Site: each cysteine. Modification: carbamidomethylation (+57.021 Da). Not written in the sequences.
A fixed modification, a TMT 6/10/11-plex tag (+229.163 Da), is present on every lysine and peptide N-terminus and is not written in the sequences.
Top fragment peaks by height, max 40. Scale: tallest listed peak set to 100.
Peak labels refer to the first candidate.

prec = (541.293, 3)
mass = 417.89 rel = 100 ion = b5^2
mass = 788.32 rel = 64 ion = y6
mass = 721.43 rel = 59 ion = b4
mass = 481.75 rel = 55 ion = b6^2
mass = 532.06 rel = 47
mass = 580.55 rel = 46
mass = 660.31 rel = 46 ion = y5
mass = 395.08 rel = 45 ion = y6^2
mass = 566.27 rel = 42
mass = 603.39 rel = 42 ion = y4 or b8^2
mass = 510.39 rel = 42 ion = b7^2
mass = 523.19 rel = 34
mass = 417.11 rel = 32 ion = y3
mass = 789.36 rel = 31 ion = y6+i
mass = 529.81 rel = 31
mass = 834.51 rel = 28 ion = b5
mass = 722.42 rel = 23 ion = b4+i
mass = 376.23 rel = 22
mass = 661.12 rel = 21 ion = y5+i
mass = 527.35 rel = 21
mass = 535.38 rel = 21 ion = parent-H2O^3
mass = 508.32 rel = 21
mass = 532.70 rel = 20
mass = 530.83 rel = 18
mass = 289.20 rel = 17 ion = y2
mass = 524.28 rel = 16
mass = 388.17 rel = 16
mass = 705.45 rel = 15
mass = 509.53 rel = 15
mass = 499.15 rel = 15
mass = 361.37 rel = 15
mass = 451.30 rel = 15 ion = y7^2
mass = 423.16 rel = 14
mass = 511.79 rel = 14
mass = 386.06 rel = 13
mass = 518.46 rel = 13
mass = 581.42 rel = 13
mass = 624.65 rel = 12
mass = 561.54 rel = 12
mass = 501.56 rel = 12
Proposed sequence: YTNLLQGWQNR
Est. probability: 0.99
Chemical formula: C70[13C]4H113N20[15N]O20; Intensity explained: 56%; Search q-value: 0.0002; From protein: Oxysterol-binding protein-related protein 10 (OSBPL10, Q9BXB5); Taxon: Homo sapiens; Observed mass: 1620.857 Da

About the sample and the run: Source organism: Homo sapiens. The proteins underwent trypsin digestion. Peptides were fragmented with CID and the spectra were recorded on Orbitrap Fusion. Low-resolution MS/MS; allow 0.5 m/z on fragment masses.